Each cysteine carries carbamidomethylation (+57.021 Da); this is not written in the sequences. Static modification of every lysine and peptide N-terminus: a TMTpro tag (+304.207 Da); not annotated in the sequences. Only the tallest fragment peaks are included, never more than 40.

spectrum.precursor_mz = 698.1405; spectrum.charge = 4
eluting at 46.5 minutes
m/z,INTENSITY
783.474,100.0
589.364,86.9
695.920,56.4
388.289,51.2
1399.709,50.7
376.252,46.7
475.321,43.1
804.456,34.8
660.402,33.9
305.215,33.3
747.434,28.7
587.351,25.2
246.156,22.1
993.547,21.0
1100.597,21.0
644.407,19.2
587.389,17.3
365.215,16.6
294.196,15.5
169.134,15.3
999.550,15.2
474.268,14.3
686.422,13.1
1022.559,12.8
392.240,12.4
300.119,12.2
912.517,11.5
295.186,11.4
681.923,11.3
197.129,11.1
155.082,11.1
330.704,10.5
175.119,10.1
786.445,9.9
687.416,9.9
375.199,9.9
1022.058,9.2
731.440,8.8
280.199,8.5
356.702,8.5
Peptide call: AVNASGPGKPSDTSEPVLVEAR
Reliability: almost certain
Modified residues: only the fixed ones
Calculated monoisotopic mass: 2788.5216 Da
Error: +4.0 ppm
Explained intensity: 84%
Bond coverage: 17 of 21
Source protein: Myomesin 2 (Myom2, Q14BI5)
Taxon: Mus musculus
Measured neutral mass: 2788.533 Da
Fragment annotation:
155.082,GP internal
169.134,PV-CO internal
175.119,y1
197.129,PV internal
246.156,y2
300.119,PSD internal
305.215,whole tag
375.199,y3
376.252,b1
392.240,y7²⁺
474.268,y4
475.321,b2
587.351,y5
587.389,PGK internal
589.364,b3
644.407,GPGK internal
660.402,b4
686.422,y6
695.920,b9²⁺
747.434,b5
783.474,y7
786.445,b6-H2O
804.456,b6
912.517,y8
993.547,y16²⁺
999.550,y9
1022.058,y17²⁺
1022.559,y17²⁺ isotope
1100.597,y10
1399.709,y13

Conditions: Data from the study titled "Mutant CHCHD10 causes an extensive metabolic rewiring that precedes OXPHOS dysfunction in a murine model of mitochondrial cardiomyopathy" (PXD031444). organism=Mus musculus. Recorded for this sample: material: heart. Protease: trypsin. Instrument: Orbitrap Fusion Lumos (fragmentation by HCD).